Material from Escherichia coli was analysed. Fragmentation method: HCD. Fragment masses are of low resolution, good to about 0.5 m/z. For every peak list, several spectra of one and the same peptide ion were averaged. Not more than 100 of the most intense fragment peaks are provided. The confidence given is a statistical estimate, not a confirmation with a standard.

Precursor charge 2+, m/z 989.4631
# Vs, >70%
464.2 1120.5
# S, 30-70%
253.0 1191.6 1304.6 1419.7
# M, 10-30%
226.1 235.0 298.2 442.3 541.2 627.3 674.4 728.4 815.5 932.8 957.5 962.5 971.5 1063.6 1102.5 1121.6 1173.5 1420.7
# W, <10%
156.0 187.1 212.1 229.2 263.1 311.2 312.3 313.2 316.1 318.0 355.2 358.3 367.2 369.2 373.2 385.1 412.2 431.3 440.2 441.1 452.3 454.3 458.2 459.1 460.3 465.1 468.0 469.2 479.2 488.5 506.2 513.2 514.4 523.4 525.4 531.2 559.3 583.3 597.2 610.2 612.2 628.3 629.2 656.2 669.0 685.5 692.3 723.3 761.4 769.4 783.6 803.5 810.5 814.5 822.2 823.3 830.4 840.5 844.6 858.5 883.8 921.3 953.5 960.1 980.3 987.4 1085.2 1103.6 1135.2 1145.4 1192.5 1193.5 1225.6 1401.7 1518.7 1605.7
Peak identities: 156.0 y1 | 226.1 b3-H2O | 253.0 y2 | 355.2 b4-H2O | 367.2 y3 | 373.2 b4 | 442.3 b5-H2O | 460.3 b5 | 464.2 y4 | 465.1 y4 13C | 531.2 a6 | 541.2 b6-H2O | 559.3 b6 | 610.2 y5-NH3 | 627.3 y5 | 628.3 y5 13C | 656.2 b7-H2O | 674.4 b7 | 728.4 y6 | 769.4 b8-H2O | 803.5 y15(2+) | 815.5 y7 | 830.4 a9 | 840.5 b9-H2O | 858.5 b9 | 962.5 y8 | 1063.6 y9 | 1102.5 y10-H2O | 1120.5 y10 | 1121.6 y10 13C | 1173.5 y11-H2O | 1191.6 y11 | 1192.5 y11 13C | 1304.6 y12 | 1401.7 y13-H2O | 1419.7 y13 | 1420.7 y13 13C | 1518.7 y14 | 1605.7 y15
Ranking:
1. GSVESVDLAGTFSTYPNPH [99%]
Mods: none
Molecular formula: C87H128N22O31
Monoisotopic mass: 1976.9116 Da
Protein: Glycerol uptake facilitator protein (glpF, P0AER0)
Organism: Escherichia coli
Order taken from the database: G1-E4